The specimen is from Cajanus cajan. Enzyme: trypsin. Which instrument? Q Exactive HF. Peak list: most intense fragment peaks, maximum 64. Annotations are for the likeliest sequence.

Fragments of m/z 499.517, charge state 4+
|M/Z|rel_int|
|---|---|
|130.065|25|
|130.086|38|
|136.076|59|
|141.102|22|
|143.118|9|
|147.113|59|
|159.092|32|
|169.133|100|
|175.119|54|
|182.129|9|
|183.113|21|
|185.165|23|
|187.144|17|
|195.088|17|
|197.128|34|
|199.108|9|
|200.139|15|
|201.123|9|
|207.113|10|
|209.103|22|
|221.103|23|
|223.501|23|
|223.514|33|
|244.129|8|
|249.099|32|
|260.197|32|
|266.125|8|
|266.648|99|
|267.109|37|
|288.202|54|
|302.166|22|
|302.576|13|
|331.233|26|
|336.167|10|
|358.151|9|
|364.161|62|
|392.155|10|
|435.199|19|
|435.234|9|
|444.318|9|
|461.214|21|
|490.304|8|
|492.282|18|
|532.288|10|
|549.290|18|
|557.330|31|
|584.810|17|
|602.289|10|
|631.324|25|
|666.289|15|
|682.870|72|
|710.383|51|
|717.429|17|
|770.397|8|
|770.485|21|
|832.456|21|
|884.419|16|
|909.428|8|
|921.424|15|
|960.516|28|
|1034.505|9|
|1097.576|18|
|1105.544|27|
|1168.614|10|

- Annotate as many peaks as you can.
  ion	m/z
y1-NH3	130.086
a2	141.102
y1	147.113
imm. W	159.092
y2	260.197
y3	331.233
PEH internal	364.161
b4	435.199
y4	444.318
PEHP internal	461.214
y9²⁺	549.290
y10²⁺	584.810
b6	631.324
y12²⁺	682.870
y6	717.429
y7	832.456
y8	960.516
y9	1097.576
y10	1168.614

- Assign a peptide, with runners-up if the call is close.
  1) APEHPVPVAHQDSWLALK (prob. 99%)

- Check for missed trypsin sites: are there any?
  None were missed.

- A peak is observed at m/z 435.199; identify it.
  m/z 435.199 is due to b4, that is, the first 4 residues (APEH), charge 1+.

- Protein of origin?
  Gibberellin receptor GID1 (KK1_020578, A0A151UAX6), residues 119 to 136.

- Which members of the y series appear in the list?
  y1, y2, y3, y4, y6, y7, y8, y9, y10 and y12.